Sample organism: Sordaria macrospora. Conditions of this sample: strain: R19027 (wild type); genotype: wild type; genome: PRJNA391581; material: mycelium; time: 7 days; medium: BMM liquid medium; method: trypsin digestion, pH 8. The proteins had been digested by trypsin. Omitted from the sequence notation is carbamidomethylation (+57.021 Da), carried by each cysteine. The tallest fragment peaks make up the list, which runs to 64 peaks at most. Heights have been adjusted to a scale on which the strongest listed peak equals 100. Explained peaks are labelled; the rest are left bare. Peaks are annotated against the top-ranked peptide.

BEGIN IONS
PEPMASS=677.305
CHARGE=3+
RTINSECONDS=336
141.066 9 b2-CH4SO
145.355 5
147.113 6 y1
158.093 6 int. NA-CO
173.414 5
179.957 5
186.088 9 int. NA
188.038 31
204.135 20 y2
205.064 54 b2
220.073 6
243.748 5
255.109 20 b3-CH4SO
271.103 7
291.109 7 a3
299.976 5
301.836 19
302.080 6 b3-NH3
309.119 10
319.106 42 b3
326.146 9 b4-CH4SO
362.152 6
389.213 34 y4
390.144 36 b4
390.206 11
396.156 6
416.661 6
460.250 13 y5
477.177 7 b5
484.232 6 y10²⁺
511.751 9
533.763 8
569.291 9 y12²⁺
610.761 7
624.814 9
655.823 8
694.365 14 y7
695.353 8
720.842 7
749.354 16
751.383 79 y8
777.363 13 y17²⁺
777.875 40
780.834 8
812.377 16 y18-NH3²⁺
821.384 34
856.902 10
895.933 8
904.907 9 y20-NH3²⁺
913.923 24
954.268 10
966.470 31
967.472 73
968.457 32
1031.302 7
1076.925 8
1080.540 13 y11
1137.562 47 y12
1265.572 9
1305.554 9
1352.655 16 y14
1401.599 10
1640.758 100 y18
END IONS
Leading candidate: GM[Oxidation]NASGGSSQGLSQ[Deamidated]GPHAGQGK, 0.95
Mods: oxidation on M2 and deamidation on Q14; Monoisotopic mass: 2028.8919 Da; Explained intensity: 54%; Backbone bonds with an ion: 14 of 21; Protein match: Uncharacterized protein (SMACR_01240, A0A8S8ZG55); Position in protein: 105-126; Species: Sordaria macrospora; Measured neutral mass: 2028.893 Da; Order not shown by the fragments: G1-M2, G6-S8, S9-Q10, S13-Q14, P16-H17, G19-Q20